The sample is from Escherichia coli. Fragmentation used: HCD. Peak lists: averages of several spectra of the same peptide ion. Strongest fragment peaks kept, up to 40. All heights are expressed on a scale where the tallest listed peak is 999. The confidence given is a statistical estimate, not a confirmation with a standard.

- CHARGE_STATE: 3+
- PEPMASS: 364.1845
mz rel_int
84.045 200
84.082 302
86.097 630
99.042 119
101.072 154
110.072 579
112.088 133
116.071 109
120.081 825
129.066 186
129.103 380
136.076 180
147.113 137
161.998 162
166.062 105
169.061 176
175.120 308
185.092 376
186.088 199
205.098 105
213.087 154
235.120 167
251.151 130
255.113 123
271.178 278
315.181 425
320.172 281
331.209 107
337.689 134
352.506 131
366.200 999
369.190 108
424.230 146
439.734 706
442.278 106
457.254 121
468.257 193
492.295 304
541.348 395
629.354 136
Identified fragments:
  175.12 y1 +R
  337.69 y7++
  366.20 y8++ +G
  439.73 y9++ +F
  213.09 b2 +DP
  185.09 a2
  112.09 imm(R-NH3)
  120.08 imm(F)
Candidates, best first:
  DPFGAASGGRR, 0.99
Modifications: none; Formula: C45H71N17O15; Calculated monoisotopic mass: 1089.5316 Da; Matched intensity: 35%; Protein match: 2-dehydro-3-deoxyphosphooctonate aldolase (kdsA, P0A715); Location: 208-218